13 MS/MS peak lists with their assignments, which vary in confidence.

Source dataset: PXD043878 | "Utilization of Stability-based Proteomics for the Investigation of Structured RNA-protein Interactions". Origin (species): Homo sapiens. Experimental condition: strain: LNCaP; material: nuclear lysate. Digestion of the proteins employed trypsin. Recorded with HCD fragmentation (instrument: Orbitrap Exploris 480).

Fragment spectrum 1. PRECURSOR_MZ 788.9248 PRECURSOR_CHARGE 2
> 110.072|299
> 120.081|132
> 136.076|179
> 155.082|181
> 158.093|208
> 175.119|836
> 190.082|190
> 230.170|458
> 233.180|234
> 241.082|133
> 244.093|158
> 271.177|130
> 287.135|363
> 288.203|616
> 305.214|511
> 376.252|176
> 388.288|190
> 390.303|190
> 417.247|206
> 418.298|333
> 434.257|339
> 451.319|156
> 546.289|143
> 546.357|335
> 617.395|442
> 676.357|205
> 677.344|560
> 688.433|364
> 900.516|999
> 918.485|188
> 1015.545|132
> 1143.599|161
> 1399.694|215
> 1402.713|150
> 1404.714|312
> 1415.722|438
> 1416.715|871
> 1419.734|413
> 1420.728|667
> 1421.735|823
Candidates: {"(tmtpro)-EQDLQLEELR": "high"}
Chemical formula: C61[13C]7H114N16[15N]2O24 | Monoisotopic mass: 1575.8429 Da | Taxon: Homo sapiens | Stretches of unproven order: L4-Q5
Interpreted peaks:
> 110.072|299 [n/a]
> 120.081|132 [n/a]
> 136.076|179 [n/a]
> 155.082|181 [n/a]
> 158.093|208 [y1-NH3]
> 175.119|836 [y1]
> 190.082|190 [n/a]
> 230.170|458 [n/a]
> 233.180|234 [n/a]
> 241.082|133 [n/a]
> 244.093|158 [n/a]
> 271.177|130 [y2-NH3]
> 287.135|363 [n/a]
> 288.203|616 [y2]
> 305.214|511 [cleaved tag]
> 376.252|176 [n/a]
> 388.288|190 [n/a]
> 390.303|190 [n/a]
> 417.247|206 [y3]
> 418.298|333 [n/a]
> 434.257|339 [b1]
> 451.319|156 [n/a]
> 546.289|143 [y4]
> 546.357|335 [n/a]
> 617.395|442 [n/a]
> 676.357|205 [n/a]
> 677.344|560 [b3]
> 688.433|364 [n/a]
> 900.516|999 [y7]
> 918.485|188 [b5]
> 1015.545|132 [y8]
> 1143.599|161 [y9]
> 1399.694|215 [n/a]
> 1402.713|150 [n/a]
> 1404.714|312 [n/a]
> 1415.722|438 [n/a]
> 1416.715|871 [n/a]
> 1419.734|413 [n/a]
> 1420.728|667 [n/a]
> 1421.735|823 [n/a]

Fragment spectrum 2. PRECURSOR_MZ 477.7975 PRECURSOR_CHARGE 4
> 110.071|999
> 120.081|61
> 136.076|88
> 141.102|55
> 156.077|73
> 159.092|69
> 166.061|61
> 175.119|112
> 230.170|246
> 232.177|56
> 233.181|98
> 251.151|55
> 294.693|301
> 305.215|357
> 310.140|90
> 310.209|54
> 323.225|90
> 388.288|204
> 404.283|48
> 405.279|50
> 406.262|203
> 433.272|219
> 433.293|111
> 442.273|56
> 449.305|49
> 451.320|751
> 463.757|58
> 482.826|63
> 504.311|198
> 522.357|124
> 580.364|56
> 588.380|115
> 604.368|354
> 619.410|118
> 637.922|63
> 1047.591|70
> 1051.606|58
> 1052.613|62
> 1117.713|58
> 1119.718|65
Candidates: {"(tmtpro)-QK(tmtpro)VAGDLHK(tmtpro)": "high"}
Chemical formula: C67[13C]21H149N17[15N]6O22 | Monoisotopic mass: 1907.1774 Da | Taxon: Homo sapiens | Stretches of unproven order: A4-D6
Interpreted peaks:
> 110.071|999 [immonium H]
> 120.081|61 [n/a]
> 136.076|88 [n/a]
> 141.102|55 [n/a]
> 156.077|73 [n/a]
> 159.092|69 [n/a]
> 166.061|61 [n/a]
> 175.119|112 [n/a]
> 230.170|246 [n/a]
> 232.177|56 [n/a]
> 233.181|98 [n/a]
> 251.151|55 [int(LH)]
> 294.693|301 [y2++]
> 305.215|357 [cleaved tag]
> 310.140|90 [n/a]
> 310.209|54 [n/a]
> 323.225|90 [n/a]
> 388.288|204 [n/a]
> 404.283|48 [n/a]
> 405.279|50 [a1]
> 406.262|203 [n/a]
> 433.272|219 [b1]
> 433.293|111 [b2++]
> 442.273|56 [n/a]
> 449.305|49 [n/a]
> 451.320|751 [y1]
> 463.757|58 [n/a]
> 482.826|63 [b3++]
> 504.311|198 [n/a]
> 522.357|124 [n/a]
> 580.364|56 [n/a]
> 588.380|115 [y2]
> 604.368|354 [b6++]
> 619.410|118 [n/a]
> 637.922|63 [n/a]
> 1047.591|70 [n/a]
> 1051.606|58 [n/a]
> 1052.613|62 [n/a]
> 1117.713|58 [n/a]
> 1119.718|65 [n/a]

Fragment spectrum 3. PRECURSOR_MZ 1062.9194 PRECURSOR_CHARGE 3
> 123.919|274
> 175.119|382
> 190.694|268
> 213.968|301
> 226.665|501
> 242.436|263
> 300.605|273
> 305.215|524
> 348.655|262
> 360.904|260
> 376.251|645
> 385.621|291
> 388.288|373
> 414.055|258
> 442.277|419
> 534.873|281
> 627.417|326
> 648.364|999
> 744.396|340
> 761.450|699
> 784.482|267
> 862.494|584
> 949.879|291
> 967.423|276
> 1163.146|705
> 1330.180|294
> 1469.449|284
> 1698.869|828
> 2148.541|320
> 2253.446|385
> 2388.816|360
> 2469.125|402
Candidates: {"(tmtpro)-ANSALTPPK(tmtpro)PESGLTLQESNTPGLR": "fairly high"}
Chemical formula: C126[13C]14H234N34[15N]4O45 | Monoisotopic mass: 3185.7541 Da | Taxon: Homo sapiens | Stretches of unproven order: N2-A4, P7-K9, P10-E18, S19-T21, P22-L24
Interpreted peaks:
> 123.919|274 [n/a]
> 175.119|382 [y1]
> 190.694|268 [n/a]
> 213.968|301 [n/a]
> 226.665|501 [n/a]
> 242.436|263 [n/a]
> 300.605|273 [n/a]
> 305.215|524 [cleaved tag]
> 348.655|262 [n/a]
> 360.904|260 [n/a]
> 376.251|645 [b1]
> 385.621|291 [n/a]
> 388.288|373 [n/a]
> 414.055|258 [n/a]
> 442.277|419 [y4]
> 534.873|281 [n/a]
> 627.417|326 [int(PPK(tmtpro))]
> 648.364|999 [b4]
> 744.396|340 [y7]
> 761.450|699 [b5]
> 784.482|267 [b10-H2O++]
> 862.494|584 [b6]
> 949.879|291 [n/a]
> 967.423|276 [n/a]
> 1163.146|705 [y19++]
> 1330.180|294 [n/a]
> 1469.449|284 [n/a]
> 1698.869|828 [y16]
> 2148.541|320 [n/a]
> 2253.446|385 [n/a]
> 2388.816|360 [n/a]
> 2469.125|402 [n/a]

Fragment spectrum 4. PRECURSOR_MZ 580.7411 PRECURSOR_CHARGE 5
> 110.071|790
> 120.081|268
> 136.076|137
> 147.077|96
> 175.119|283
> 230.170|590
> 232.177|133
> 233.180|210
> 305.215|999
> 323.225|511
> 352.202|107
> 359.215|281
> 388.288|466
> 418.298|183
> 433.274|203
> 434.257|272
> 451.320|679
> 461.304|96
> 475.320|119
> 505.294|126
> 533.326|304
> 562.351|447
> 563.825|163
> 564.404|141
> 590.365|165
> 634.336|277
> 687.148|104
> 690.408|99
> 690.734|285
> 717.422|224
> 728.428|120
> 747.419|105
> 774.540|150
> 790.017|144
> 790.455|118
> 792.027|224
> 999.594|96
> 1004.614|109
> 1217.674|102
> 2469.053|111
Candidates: {"(tmtpro)-EAELK(tmtpro)EAEK(tmtpro)ELHEK(tmtpro)": "high"}
Chemical formula: C104[13C]28H219N23[15N]8O39 | Monoisotopic mass: 2898.6809 Da | Stretches of unproven order: E6-A7, E8-E10, H12-E13
Interpreted peaks:
> 110.071|790 [immonium H]
> 120.081|268 [n/a]
> 136.076|137 [n/a]
> 147.077|96 [n/a]
> 175.119|283 [n/a]
> 230.170|590 [n/a]
> 232.177|133 [n/a]
> 233.180|210 [n/a]
> 305.215|999 [cleaved tag]
> 323.225|511 [n/a]
> 352.202|107 [n/a]
> 359.215|281 [y3++]
> 388.288|466 [n/a]
> 418.298|183 [n/a]
> 433.274|203 [n/a]
> 434.257|272 [b1]
> 451.320|679 [y1]
> 461.304|96 [n/a]
> 475.320|119 [n/a]
> 505.294|126 [b2]
> 533.326|304 [n/a]
> 562.351|447 [y2-H2O]
> 563.825|163 [n/a]
> 564.404|141 [n/a]
> 590.365|165 [b5++]
> 634.336|277 [b3]
> 687.148|104 [n/a]
> 690.408|99 [b7++]
> 690.734|285 [b10+++]
> 717.422|224 [y3]
> 728.428|120 [b11+++]
> 747.419|105 [b4]
> 774.540|150 [n/a]
> 790.017|144 [n/a]
> 790.455|118 [n/a]
> 792.027|224 [n/a]
> 999.594|96 [n/a]
> 1004.614|109 [n/a]
> 1217.674|102 [n/a]
> 2469.053|111 [n/a]

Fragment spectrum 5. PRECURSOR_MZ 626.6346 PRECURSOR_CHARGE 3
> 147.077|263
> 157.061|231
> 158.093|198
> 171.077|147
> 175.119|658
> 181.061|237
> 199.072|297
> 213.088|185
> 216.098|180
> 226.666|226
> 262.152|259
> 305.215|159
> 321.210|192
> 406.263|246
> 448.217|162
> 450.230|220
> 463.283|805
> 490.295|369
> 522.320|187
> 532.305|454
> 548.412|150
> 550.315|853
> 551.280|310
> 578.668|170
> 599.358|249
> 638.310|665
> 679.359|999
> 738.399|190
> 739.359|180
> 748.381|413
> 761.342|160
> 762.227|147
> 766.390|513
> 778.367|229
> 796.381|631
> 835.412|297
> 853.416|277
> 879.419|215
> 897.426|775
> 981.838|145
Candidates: {"(tmtpro)-TGSESSQTGTSTTSSR": "high"}
Chemical formula: C66[13C]7H125N21[15N]2O34 | Monoisotopic mass: 1876.8935 Da | Taxon: Homo sapiens | Stretches of unproven order: T13-S14
Interpreted peaks:
> 147.077|263 [n/a]
> 157.061|231 [n/a]
> 158.093|198 [y1-NH3]
> 171.077|147 [n/a]
> 175.119|658 [y1]
> 181.061|237 [n/a]
> 199.072|297 [n/a]
> 213.088|185 [n/a]
> 216.098|180 [int(SQ)]
> 226.666|226 [n/a]
> 262.152|259 [y2]
> 305.215|159 [cleaved tag]
> 321.210|192 [n/a]
> 406.263|246 [b1]
> 448.217|162 [n/a]
> 450.230|220 [y4]
> 463.283|805 [b2]
> 490.295|369 [n/a]
> 522.320|187 [a3]
> 532.305|454 [b3-H2O]
> 548.412|150 [n/a]
> 550.315|853 [b3]
> 551.280|310 [y5]
> 578.668|170 [n/a]
> 599.358|249 [n/a]
> 638.310|665 [y6]
> 679.359|999 [b4]
> 738.399|190 [a5]
> 739.359|180 [y7]
> 748.381|413 [b5-H2O]
> 761.342|160 [n/a]
> 762.227|147 [n/a]
> 766.390|513 [b5]
> 778.367|229 [y8-H2O]
> 796.381|631 [y8]
> 835.412|297 [b6-H2O]
> 853.416|277 [b6]
> 879.419|215 [y9-H2O]
> 897.426|775 [y9]
> 981.838|145 [n/a]

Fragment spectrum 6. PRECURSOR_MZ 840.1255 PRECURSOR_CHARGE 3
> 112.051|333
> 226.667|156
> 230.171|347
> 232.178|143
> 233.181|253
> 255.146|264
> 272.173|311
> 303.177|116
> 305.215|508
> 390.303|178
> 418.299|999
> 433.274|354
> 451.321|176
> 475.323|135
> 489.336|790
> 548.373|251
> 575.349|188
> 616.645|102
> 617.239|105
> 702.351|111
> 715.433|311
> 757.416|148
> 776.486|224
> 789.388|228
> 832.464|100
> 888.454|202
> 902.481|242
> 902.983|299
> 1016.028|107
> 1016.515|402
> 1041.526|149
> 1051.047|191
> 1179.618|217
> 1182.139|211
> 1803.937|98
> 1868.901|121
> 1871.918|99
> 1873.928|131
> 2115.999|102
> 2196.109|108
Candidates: {"(tmtpro)-LAPEPEK(tmtpro)EQVSQSSQPR": "high"}
Chemical formula: C96[13C]14H182N26[15N]4O36 | Monoisotopic mass: 2517.3684 Da | Taxon: Homo sapiens | Stretches of unproven order: P3-E4, P5-E8, Q12-Q15, P16-R17
Interpreted peaks:
> 112.051|333 [n/a]
> 226.667|156 [n/a]
> 230.171|347 [n/a]
> 232.178|143 [n/a]
> 233.181|253 [n/a]
> 255.146|264 [y2-NH3]
> 272.173|311 [y2]
> 303.177|116 [n/a]
> 305.215|508 [cleaved tag]
> 390.303|178 [a1]
> 418.299|999 [b1]
> 433.274|354 [n/a]
> 451.321|176 [n/a]
> 475.323|135 [n/a]
> 489.336|790 [b2]
> 548.373|251 [n/a]
> 575.349|188 [n/a]
> 616.645|102 [n/a]
> 617.239|105 [n/a]
> 702.351|111 [y6]
> 715.433|311 [b4]
> 757.416|148 [n/a]
> 776.486|224 [n/a]
> 789.388|228 [y7]
> 832.464|100 [n/a]
> 888.454|202 [y8]
> 902.481|242 [y13++]
> 902.983|299 [y13++ isotope]
> 1016.028|107 [n/a]
> 1016.515|402 [y9]
> 1041.526|149 [n/a]
> 1051.047|191 [y16++]
> 1179.618|217 [n/a]
> 1182.139|211 [n/a]
> 1803.937|98 [y13]
> 1868.901|121 [n/a]
> 1871.918|99 [n/a]
> 1873.928|131 [n/a]
> 2115.999|102 [n/a]
> 2196.109|108 [n/a]

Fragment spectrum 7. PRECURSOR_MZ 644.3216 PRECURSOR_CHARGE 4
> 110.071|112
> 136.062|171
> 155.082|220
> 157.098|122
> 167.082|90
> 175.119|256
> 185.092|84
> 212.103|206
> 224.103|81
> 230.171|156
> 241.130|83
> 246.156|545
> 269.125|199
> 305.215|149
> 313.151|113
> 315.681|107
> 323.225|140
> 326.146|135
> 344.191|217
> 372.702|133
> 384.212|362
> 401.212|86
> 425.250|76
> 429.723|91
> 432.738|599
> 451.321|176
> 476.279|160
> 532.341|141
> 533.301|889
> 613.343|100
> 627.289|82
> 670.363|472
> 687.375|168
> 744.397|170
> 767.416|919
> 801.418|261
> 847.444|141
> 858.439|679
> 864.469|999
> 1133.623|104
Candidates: {"(tmtpro)-GGGGPGGGGPGGGSAGGPSQPPGGGGPGIR": "fairly high"}
Chemical formula: C100[13C]7H169N35[15N]2O37 | Monoisotopic mass: 2573.2656 Da | Taxon: Homo sapiens | Stretches of unproven order: G1-G3, P5-G6, P10-Q20, G24-I29
Interpreted peaks:
> 110.071|112 [n/a]
> 136.062|171 [n/a]
> 155.082|220 [int(GP)]
> 157.098|122 [int(PS-CO)]
> 167.082|90 [int(PS-H2O)]
> 175.119|256 [y1]
> 185.092|84 [int(PS)]
> 212.103|206 [int(GGP)]
> 224.103|81 [n/a]
> 230.171|156 [n/a]
> 241.130|83 [n/a]
> 246.156|545 [n/a]
> 269.125|199 [int(GGGP)]
> 305.215|149 [cleaved tag]
> 313.151|113 [int(PSQ)]
> 315.681|107 [n/a]
> 323.225|140 [n/a]
> 326.146|135 [int(PGGGG)]
> 344.191|217 [n/a]
> 372.702|133 [n/a]
> 384.212|362 [y9++]
> 401.212|86 [n/a]
> 425.250|76 [y4-NH3]
> 429.723|91 [n/a]
> 432.738|599 [y10++]
> 451.321|176 [n/a]
> 476.279|160 [b3]
> 532.341|141 [n/a]
> 533.301|889 [b4]
> 613.343|100 [y7]
> 627.289|82 [n/a]
> 670.363|472 [y8]
> 687.375|168 [b6]
> 744.397|170 [b7]
> 767.416|919 [y9]
> 801.418|261 [b8]
> 847.444|141 [y10-NH3]
> 858.439|679 [b9]
> 864.469|999 [y10]
> 1133.623|104 [n/a]

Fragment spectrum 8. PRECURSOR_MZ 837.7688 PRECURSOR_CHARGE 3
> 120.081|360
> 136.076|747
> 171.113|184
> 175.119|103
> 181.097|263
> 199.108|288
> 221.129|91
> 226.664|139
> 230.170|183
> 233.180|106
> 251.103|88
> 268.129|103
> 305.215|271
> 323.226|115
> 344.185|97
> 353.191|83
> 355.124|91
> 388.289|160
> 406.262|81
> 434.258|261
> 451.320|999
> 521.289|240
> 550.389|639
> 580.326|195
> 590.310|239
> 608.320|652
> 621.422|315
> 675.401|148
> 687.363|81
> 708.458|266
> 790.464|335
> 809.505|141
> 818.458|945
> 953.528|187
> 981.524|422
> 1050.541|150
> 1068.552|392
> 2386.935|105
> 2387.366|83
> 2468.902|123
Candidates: {"(tmtpro)-ESSPLYSPTFSDSTSAVK(tmtpro)": "high"}
Chemical formula: C99[13C]14H177N21[15N]4O38 | Monoisotopic mass: 2510.3037 Da | Taxon: Homo sapiens | Stretches of unproven order: P4-L5, P8-S13
Interpreted peaks:
> 120.081|360 [immonium F]
> 136.076|747 [immonium Y]
> 171.113|184 [int(AV)]
> 175.119|103 [n/a]
> 181.097|263 [int(PT-H2O)]
> 199.108|288 [int(PT)]
> 221.129|91 [n/a]
> 226.664|139 [n/a]
> 230.170|183 [n/a]
> 233.180|106 [n/a]
> 251.103|88 [int(YS)]
> 268.129|103 [n/a]
> 305.215|271 [cleaved tag]
> 323.226|115 [n/a]
> 344.185|97 [n/a]
> 353.191|83 [n/a]
> 355.124|91 [n/a]
> 388.289|160 [n/a]
> 406.262|81 [a1]
> 434.258|261 [b1]
> 451.320|999 [y1]
> 521.289|240 [b2]
> 550.389|639 [y2]
> 580.326|195 [a3]
> 590.310|239 [b3-H2O]
> 608.320|652 [b3]
> 621.422|315 [y3]
> 675.401|148 [n/a]
> 687.363|81 [b4-H2O]
> 708.458|266 [y4]
> 790.464|335 [a5]
> 809.505|141 [y5]
> 818.458|945 [b5]
> 953.528|187 [a6]
> 981.524|422 [b6]
> 1050.541|150 [b7-H2O]
> 1068.552|392 [b7]
> 2386.935|105 [n/a]
> 2387.366|83 [n/a]
> 2468.902|123 [n/a]

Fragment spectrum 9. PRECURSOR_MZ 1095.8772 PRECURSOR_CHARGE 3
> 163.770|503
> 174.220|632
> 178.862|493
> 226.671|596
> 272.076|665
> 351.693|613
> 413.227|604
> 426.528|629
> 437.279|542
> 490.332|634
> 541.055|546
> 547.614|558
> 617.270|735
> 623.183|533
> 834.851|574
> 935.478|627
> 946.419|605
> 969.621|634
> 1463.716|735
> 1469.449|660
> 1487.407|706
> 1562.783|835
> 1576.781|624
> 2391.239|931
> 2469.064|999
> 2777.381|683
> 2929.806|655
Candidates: {"(ac)-MNNSGADEIGK(tmtpro)LFVGGLDWSTTQETLR": "low"}
Interpreted peaks:
> 163.770|503 [n/a]
> 174.220|632 [n/a]
> 178.862|493 [n/a]
> 226.671|596 [n/a]
> 272.076|665 [n/a]
> 351.693|613 [n/a]
> 413.227|604 [n/a]
> 426.528|629 [n/a]
> 437.279|542 [n/a]
> 490.332|634 [n/a]
> 541.055|546 [n/a]
> 547.614|558 [n/a]
> 617.270|735 [n/a]
> 623.183|533 [n/a]
> 834.851|574 [n/a]
> 935.478|627 [y8]
> 946.419|605 [n/a]
> 969.621|634 [n/a]
> 1463.716|735 [b11]
> 1469.449|660 [n/a]
> 1487.407|706 [n/a]
> 1562.783|835 [y14]
> 1576.781|624 [b12]
> 2391.239|931 [n/a]
> 2469.064|999 [n/a]
> 2777.381|683 [n/a]
> 2929.806|655 [n/a]

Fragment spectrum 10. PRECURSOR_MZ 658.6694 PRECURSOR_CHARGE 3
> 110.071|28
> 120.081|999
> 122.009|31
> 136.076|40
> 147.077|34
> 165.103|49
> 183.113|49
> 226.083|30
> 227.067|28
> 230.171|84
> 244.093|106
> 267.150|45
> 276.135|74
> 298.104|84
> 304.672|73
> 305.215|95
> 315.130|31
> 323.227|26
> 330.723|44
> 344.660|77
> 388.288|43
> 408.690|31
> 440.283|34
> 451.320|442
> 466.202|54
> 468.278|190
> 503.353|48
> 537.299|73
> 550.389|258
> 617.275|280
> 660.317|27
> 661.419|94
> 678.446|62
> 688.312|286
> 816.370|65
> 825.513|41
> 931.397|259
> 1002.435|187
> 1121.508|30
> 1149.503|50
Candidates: {"(tmtpro)-YC(mmts)AQDAFFQVK(tmtpro)": "high"}
Chemical formula: C78[13C]14H138N16[15N]4O23S2 | Monoisotopic mass: 1973.0036 Da | Taxon: Homo sapiens | Stretches of unproven order: none
Interpreted peaks:
> 110.071|28 [n/a]
> 120.081|999 [immonium F]
> 122.009|31 [n/a]
> 136.076|40 [immonium Y]
> 147.077|34 [n/a]
> 165.103|49 [n/a]
> 183.113|49 [n/a]
> 226.083|30 [n/a]
> 227.067|28 [n/a]
> 230.171|84 [n/a]
> 244.093|106 [int(QD)]
> 267.150|45 [n/a]
> 276.135|74 [int(FQ)]
> 298.104|84 [n/a]
> 304.672|73 [n/a]
> 305.215|95 [cleaved tag]
> 315.130|31 [int(AQD)]
> 323.227|26 [n/a]
> 330.723|44 [n/a]
> 344.660|77 [n/a]
> 388.288|43 [n/a]
> 408.690|31 [n/a]
> 440.283|34 [a1]
> 451.320|442 [y1]
> 466.202|54 [n/a]
> 468.278|190 [b1]
> 503.353|48 [n/a]
> 537.299|73 [n/a]
> 550.389|258 [y2]
> 617.275|280 [b2]
> 660.317|27 [a3]
> 661.419|94 [y3-NH3]
> 678.446|62 [y3]
> 688.312|286 [b3]
> 816.370|65 [b4]
> 825.513|41 [y4]
> 931.397|259 [b5]
> 1002.435|187 [b6]
> 1121.508|30 [a7]
> 1149.503|50 [b7]

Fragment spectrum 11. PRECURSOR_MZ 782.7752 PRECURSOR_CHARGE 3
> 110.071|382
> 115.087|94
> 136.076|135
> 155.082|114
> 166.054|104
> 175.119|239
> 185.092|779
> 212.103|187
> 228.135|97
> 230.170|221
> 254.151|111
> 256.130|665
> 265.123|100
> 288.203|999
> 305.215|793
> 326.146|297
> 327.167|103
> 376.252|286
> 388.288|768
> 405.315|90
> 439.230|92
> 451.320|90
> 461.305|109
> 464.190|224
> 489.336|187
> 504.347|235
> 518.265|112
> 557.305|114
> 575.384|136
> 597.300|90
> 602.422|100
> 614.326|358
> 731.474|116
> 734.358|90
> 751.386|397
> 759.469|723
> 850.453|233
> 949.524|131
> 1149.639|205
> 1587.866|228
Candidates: {"(ac)-AAAAK(tmtpro)PNNLSLVVHGPGDLR": "high"}
Chemical formula: C97[13C]7H173N29[15N]2O30 | Monoisotopic mass: 2345.3140 Da | Taxon: Homo sapiens | Stretches of unproven order: A1-A2, P6-L9, S10-L11, P16-D18
Interpreted peaks:
> 110.071|382 [immonium H]
> 115.087|94 [n/a]
> 136.076|135 [n/a]
> 155.082|114 [int(GP)]
> 166.054|104 [n/a]
> 175.119|239 [y1]
> 185.092|779 [b2]
> 212.103|187 [int(PN)]
> 228.135|97 [a3]
> 230.170|221 [n/a]
> 254.151|111 [n/a]
> 256.130|665 [b3]
> 265.123|100 [n/a]
> 288.203|999 [y2]
> 305.215|793 [cleaved tag]
> 326.146|297 [int(PNN)]
> 327.167|103 [b4]
> 376.252|286 [n/a]
> 388.288|768 [n/a]
> 405.315|90 [n/a]
> 439.230|92 [int(PNNL)]
> 451.320|90 [n/a]
> 461.305|109 [n/a]
> 464.190|224 [n/a]
> 489.336|187 [n/a]
> 504.347|235 [int(AK(tmtpro))]
> 518.265|112 [n/a]
> 557.305|114 [y5]
> 575.384|136 [int(AAK(tmtpro))]
> 597.300|90 [y6-NH3]
> 602.422|100 [n/a]
> 614.326|358 [y6]
> 731.474|116 [a5]
> 734.358|90 [y7-NH3]
> 751.386|397 [y7]
> 759.469|723 [b5]
> 850.453|233 [y8]
> 949.524|131 [y9]
> 1149.639|205 [y11]
> 1587.866|228 [y15]

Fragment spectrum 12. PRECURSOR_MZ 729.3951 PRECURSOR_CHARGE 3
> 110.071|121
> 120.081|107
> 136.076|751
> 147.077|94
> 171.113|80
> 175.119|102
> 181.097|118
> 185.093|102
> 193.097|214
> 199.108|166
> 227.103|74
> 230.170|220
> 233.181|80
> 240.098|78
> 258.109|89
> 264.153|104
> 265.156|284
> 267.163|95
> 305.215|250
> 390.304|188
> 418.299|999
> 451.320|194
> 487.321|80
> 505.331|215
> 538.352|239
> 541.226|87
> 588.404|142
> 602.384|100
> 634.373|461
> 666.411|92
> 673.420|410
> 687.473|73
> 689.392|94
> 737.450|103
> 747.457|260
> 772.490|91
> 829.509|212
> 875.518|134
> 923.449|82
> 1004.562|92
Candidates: {"(tmtpro)-LSELQETSEQAQSK(tmtpro)": "high"}
Chemical formula: C80[13C]14H158N20[15N]4O34 | Monoisotopic mass: 2185.1723 Da | Taxon: Homo sapiens | Stretches of unproven order: T7-Q10
Interpreted peaks:
> 110.071|121 [n/a]
> 120.081|107 [n/a]
> 136.076|751 [n/a]
> 147.077|94 [n/a]
> 171.113|80 [n/a]
> 175.119|102 [n/a]
> 181.097|118 [n/a]
> 185.093|102 [n/a]
> 193.097|214 [n/a]
> 199.108|166 [n/a]
> 227.103|74 [n/a]
> 230.170|220 [n/a]
> 233.181|80 [n/a]
> 240.098|78 [int(QE-H2O)]
> 258.109|89 [int(QE)]
> 264.153|104 [n/a]
> 265.156|284 [n/a]
> 267.163|95 [n/a]
> 305.215|250 [cleaved tag]
> 390.304|188 [a1]
> 418.299|999 [b1]
> 451.320|194 [y1]
> 487.321|80 [b2-H2O]
> 505.331|215 [b2]
> 538.352|239 [y2]
> 541.226|87 [n/a]
> 588.404|142 [n/a]
> 602.384|100 [n/a]
> 634.373|461 [b3]
> 666.411|92 [y3]
> 673.420|410 [n/a]
> 687.473|73 [n/a]
> 689.392|94 [n/a]
> 737.450|103 [y4]
> 747.457|260 [b4]
> 772.490|91 [n/a]
> 829.509|212 [n/a]
> 875.518|134 [b5]
> 923.449|82 [n/a]
> 1004.562|92 [b6]

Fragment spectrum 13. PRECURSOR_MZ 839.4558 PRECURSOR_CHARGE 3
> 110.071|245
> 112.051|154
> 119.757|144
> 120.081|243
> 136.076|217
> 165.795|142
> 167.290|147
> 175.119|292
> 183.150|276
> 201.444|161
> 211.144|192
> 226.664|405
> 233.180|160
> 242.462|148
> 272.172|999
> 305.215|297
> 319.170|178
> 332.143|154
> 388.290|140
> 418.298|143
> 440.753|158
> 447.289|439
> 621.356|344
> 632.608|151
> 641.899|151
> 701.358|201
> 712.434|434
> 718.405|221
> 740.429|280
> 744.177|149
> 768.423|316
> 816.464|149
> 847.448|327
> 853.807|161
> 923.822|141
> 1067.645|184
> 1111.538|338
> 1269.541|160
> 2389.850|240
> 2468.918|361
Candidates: {"(tmtpro)-AAPPALLEPLQPPTDVSQDPR": "fairly high"}
Chemical formula: C106[13C]7H183N27[15N]2O35 | Monoisotopic mass: 2515.3607 Da | Taxon: Homo sapiens | Stretches of unproven order: A1-A2, P3-A5, L6-E8, P9-Q11, P12-D15, V16-D19
Interpreted peaks:
> 110.071|245 [n/a]
> 112.051|154 [n/a]
> 119.757|144 [n/a]
> 120.081|243 [n/a]
> 136.076|217 [n/a]
> 165.795|142 [n/a]
> 167.290|147 [n/a]
> 175.119|292 [y1]
> 183.150|276 [n/a]
> 201.444|161 [n/a]
> 211.144|192 [n/a]
> 226.664|405 [n/a]
> 233.180|160 [n/a]
> 242.462|148 [n/a]
> 272.172|999 [y2]
> 305.215|297 [cleaved tag]
> 319.170|178 [n/a]
> 332.143|154 [n/a]
> 388.290|140 [n/a]
> 418.298|143 [n/a]
> 440.753|158 [n/a]
> 447.289|439 [b2]
> 621.356|344 [n/a]
> 632.608|151 [n/a]
> 641.899|151 [n/a]
> 701.358|201 [y6]
> 712.434|434 [b5]
> 718.405|221 [n/a]
> 740.429|280 [n/a]
> 744.177|149 [n/a]
> 768.423|316 [n/a]
> 816.464|149 [n/a]
> 847.448|327 [n/a]
> 853.807|161 [n/a]
> 923.822|141 [n/a]
> 1067.645|184 [b8]
> 1111.538|338 [y10]
> 1269.541|160 [n/a]
> 2389.850|240 [n/a]
> 2468.918|361 [n/a]